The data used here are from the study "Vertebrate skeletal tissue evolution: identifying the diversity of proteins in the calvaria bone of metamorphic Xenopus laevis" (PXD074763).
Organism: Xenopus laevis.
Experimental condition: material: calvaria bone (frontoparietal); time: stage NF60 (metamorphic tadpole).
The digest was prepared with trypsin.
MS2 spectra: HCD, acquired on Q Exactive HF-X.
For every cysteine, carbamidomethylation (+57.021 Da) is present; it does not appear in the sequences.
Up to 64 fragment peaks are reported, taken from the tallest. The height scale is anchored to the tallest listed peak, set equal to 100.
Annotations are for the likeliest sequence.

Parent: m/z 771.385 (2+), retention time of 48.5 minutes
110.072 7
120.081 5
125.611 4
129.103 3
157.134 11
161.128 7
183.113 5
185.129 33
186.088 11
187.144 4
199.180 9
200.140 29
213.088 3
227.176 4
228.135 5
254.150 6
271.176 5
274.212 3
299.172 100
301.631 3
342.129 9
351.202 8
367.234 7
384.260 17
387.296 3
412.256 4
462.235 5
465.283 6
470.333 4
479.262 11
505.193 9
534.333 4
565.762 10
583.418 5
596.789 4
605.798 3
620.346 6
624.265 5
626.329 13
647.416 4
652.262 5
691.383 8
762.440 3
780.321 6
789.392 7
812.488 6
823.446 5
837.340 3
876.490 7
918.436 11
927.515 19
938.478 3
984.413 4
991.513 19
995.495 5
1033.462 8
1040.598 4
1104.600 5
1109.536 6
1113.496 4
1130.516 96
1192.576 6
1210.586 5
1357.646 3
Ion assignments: 351.202 y_3 +GFK | 479.262 y_4 +Q | 626.329 y_5 +F | 789.392 y_6 +Y | 918.436 y_7 +E | 1033.462 y_8 +D | 1130.516 y_9 +P | 565.762 y_9²⁺ | 1357.646 y_11 +NI | 185.129 b_2 +IA | 299.172 b_3 +N | 412.256 b_4 +I | 129.103 y_1-H2O | 462.235 y_4-NH3 | 1113.496 y_9-NH3 | 157.134 a_2 | 271.176 a_3 | 384.260 a_4 | 186.088 internal-AN | 200.140 internal-NI-CO | 213.088 internal-PD | 228.135 internal-NI | 342.129 internal-PDE | 505.193 internal-PDEY | 652.262 internal-PDEYF | 780.321 internal-PDEYFQ | 120.081 imm F
Assignment: IANIPDEYFQGFK - 99%
Mods: none
Calculated mass: 1540.7562 Da
Intensity explained: 67%
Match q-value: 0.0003
Neutral mass: 1540.755 Da
Order not fixed by the main ion series: I1-A2, G11-K13